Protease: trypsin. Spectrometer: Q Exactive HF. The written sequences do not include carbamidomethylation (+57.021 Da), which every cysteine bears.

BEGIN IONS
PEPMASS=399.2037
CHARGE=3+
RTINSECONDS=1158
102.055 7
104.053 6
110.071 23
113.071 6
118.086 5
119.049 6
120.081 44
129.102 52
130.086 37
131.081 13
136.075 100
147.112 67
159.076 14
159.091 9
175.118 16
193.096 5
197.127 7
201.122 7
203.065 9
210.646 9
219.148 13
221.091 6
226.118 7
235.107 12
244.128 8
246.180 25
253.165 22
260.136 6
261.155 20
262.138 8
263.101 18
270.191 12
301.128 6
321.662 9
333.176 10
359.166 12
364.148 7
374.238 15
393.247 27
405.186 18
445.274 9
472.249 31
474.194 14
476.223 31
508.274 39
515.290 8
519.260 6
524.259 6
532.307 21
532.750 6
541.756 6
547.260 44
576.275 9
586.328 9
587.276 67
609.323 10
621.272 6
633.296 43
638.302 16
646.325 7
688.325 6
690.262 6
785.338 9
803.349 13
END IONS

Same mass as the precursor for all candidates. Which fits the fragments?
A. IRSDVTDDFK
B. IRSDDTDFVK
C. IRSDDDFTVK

IRSDDTDFVK, candidate B. Match counts for b and y ions: 4 for A, 12 for B and 7 for C.

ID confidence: 99%
Fragment assignments:
mz,ion
120.08,imm(F)
129.10,y1-H2O
130.09,y1-NH3
147.11,y1
197.13,y3++
246.18,y2
253.17,b2-NH3
270.19,b2
359.17,internal RSD
364.15,internal TDF
393.25,y3
472.25,b4
474.19,internal RSDD
508.27,y4
532.75,y9-H2O++
541.76,y9++
587.28,b5
609.32,y5
688.33,b6
785.34,b7-H2O
803.35,b7